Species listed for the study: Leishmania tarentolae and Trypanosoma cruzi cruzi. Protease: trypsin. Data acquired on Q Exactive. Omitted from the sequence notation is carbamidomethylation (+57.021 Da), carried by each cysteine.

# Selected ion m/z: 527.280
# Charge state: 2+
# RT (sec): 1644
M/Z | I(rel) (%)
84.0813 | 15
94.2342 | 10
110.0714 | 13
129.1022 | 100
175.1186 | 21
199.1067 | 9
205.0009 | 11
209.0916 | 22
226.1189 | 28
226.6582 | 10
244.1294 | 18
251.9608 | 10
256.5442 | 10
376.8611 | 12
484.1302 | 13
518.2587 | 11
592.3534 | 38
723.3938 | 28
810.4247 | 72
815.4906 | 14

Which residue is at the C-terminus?
R = arginine.

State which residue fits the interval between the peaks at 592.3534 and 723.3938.
Gap of 131.0404 observed, consistent with residue mass 131.0405 for methionine (M).

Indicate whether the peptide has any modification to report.
No, none to report.

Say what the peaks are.
ion	m/z
imm. K-NH3	84.0813
y1	175.1186
b2-H2O	226.1189
b2	244.1294
y5	592.3534
y6	723.3938
y7	810.4247

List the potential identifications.
DKSMFAAKR (prob. 99%)

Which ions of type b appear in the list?
b2.